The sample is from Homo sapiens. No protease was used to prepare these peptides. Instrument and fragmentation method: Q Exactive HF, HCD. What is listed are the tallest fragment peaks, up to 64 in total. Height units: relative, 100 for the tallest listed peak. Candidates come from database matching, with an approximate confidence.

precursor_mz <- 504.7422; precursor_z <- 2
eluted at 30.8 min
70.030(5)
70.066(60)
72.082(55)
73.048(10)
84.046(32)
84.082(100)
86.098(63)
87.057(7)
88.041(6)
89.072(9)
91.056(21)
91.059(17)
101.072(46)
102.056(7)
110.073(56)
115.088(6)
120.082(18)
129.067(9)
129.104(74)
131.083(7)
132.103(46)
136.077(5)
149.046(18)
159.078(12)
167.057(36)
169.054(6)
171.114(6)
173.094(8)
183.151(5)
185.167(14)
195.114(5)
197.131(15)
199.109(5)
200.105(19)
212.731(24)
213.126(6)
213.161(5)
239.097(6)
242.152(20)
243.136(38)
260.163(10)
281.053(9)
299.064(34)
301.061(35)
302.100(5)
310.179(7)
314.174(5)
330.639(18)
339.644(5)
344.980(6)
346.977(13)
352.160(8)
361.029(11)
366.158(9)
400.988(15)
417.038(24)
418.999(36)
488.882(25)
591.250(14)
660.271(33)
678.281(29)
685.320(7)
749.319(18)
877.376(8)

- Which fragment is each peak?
  - immonium E-H2O, 84.046
- immonium K-NH3, 84.082
- immonium L/I, 86.098
- immonium D, 88.041
- immonium Q, 101.072
- immonium E, 102.056
- y1, 132.103
- y2-H2O, 242.152
- y2-NH3, 243.136
- y2, 260.163
- y3-NH3, 314.174
- b6-H2O++, 330.639
- b6++, 339.644
- b7-H2O++, 366.158
- b5, 591.250
- b6-H2O, 660.271
- b6, 678.281
- b7-CH4SO, 685.320
- b7, 749.319
- b8, 877.376

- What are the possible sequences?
  KM[Oxidation]DEASAQL (99%)

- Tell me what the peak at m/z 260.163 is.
  m/z 260.163 is identified as y2, representing the last 2 residues (QL), charge 1+.

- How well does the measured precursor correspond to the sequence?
  The deviation from the calculated m/z of 504.7370 is +10.4 ppm.